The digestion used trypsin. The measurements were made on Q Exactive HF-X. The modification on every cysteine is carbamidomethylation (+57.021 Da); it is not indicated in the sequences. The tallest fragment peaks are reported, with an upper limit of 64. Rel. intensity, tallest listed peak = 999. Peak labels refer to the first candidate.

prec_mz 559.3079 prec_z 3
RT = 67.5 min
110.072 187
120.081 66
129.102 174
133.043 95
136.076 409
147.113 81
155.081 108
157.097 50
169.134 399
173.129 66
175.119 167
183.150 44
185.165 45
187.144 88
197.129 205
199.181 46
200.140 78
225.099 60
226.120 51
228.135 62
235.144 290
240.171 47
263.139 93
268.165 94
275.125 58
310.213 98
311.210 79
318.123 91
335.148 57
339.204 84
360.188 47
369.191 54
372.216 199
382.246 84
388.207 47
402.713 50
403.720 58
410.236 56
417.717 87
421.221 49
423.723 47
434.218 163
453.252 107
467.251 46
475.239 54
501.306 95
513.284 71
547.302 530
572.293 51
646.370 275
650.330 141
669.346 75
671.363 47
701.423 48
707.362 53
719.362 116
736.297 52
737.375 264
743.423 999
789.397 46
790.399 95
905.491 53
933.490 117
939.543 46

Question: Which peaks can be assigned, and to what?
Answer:
H immonium 110.072
C(cam) immonium 133.043
Y immonium 136.076
int PV-28 169.134
y1 175.119
int PV 197.129
int HS 225.099
a2 235.144
b2 263.139
int HH 275.125
int PVL 310.213
y2-17 318.123
y2 335.148
b6-18^2+ 360.188
b6^2+ 369.191
y6^2+ 372.216
int LHH 388.207
b7^2+ 417.717
int HSPV 421.221
y3 434.218
b8^2+ 467.251
int LHHS 475.239
b4 513.284
y4 547.302
y5 646.370
b6-18 719.362
b6 737.375
y6 743.423
b8 933.490
y8 939.543

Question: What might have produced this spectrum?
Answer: YVLHHSPVPVLVCR, probability 0.99

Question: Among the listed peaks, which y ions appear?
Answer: y1, y2, y3, y4, y5, y6 and y8.

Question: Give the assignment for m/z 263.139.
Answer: The peak at m/z 263.139 is assigned to b2, which represents the first 2 residues (YV), charge 1+.